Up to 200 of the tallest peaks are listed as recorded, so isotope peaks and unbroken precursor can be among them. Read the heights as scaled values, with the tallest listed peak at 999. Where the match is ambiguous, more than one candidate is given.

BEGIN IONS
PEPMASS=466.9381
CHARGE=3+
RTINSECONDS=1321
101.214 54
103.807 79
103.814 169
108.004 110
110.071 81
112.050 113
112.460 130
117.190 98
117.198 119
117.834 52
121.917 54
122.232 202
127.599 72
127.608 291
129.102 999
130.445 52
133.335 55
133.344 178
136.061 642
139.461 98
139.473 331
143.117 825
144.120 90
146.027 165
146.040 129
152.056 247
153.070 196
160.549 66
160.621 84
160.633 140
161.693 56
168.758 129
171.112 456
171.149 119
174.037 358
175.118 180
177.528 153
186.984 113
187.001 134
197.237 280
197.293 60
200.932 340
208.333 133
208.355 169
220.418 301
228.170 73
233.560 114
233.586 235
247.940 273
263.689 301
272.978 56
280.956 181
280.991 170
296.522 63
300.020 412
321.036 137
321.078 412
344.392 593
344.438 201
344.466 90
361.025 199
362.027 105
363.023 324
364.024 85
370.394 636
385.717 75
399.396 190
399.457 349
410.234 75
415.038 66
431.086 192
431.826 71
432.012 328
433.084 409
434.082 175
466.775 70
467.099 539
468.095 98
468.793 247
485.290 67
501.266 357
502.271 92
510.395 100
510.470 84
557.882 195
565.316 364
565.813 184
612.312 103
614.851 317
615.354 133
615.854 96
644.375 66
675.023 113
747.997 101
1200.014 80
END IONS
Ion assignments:
| m/z | ion |
|---|---|
| 175.118 | y1 |
| 485.290 | y4 |
| 385.717 | y7++ |
| 501.266 | y9++ |
| 565.316 | y10++ |
| 614.851 | y11++ |
| 410.234 | y11+++ |
| 171.112 | b2 |
| 143.117 | a2 |
| 144.120 | a2 iso1 |
| 565.813 | y10++ iso1 |
| 615.354 | y11++ iso1 |
| 615.854 | y11++ iso2 |
Rank 1: AVVKCKPTSPGRR (0.99)
Formula: C59H107N21O16S
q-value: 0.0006
Protein: Large ribosomal subunit protein uL2 (rplB, P60424)
Location: 2-14
Observed mass: 1397.792 Da
Residues the ladder does not order: A1-V2, C5-K6, P7-S9, P10-R12

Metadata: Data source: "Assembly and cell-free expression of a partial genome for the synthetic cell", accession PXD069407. The sample: material: cell-free expression reaction (PURE system); time: 16 h at 37 °C; extract: tryptic digest. The protease here was trypsin. Data were collected on Q Exactive.